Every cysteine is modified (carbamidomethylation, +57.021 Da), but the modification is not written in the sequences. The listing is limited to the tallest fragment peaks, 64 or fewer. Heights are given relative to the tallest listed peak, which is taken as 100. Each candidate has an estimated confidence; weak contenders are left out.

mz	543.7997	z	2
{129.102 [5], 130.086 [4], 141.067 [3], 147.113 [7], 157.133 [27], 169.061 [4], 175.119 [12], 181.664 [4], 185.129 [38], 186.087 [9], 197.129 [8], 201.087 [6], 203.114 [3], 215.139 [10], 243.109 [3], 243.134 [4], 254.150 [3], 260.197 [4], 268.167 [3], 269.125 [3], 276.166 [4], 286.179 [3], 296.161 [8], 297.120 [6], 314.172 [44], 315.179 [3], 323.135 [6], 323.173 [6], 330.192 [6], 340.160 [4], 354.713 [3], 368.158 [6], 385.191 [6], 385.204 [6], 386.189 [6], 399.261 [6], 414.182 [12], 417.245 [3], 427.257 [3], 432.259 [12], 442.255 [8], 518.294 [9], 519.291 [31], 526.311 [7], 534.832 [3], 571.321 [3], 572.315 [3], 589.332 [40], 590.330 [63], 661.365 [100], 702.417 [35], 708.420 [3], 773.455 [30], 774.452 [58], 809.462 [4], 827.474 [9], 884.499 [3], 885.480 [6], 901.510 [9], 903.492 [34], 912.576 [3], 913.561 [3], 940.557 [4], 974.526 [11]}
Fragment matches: [(175.12, "y1"), (417.25, "y3"), (518.29, "y4"), (589.33, "y5"), (702.42, "y6"), (773.46, "y7"), (901.51, "y8"), (186.09, "b2"), (571.32, "y5-H2O"), (442.26, "y8-H2O 2+"), (169.06, "b2-NH3"), (297.12, "b3-NH3"), (368.16, "b4-NH3"), (268.17, "internal IAT-H2O"), (286.18, "internal IAT"), (399.26, "internal IATL")]
Best hit: ANQAIATLER (99%)
Calculated mass: 1085.5829 Da
Precursor error: +1.8 ppm
Explained intensity: 23%
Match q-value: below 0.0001
Species: Mycobacterium tuberculosis
Residues whose order the peaks leave open: A1-N2, L8-E9
Probable second peptide in the scan: LAEIAASGVTR, 2+, precursor 544.31. Ions: b2 185.13, y2 276.17, b3 314.17, b4 427.26, y4 432.26, y5 519.29, y6 590.33, y7 661.37, y8 774.45, y9 903.49, y10 974.53

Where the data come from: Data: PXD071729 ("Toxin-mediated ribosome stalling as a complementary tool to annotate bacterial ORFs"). The sample under study is from Mycobacterium tuberculosis H37Rv. Proteins were proteolysed with trypsin. Data acquired on Orbitrap Eclipse.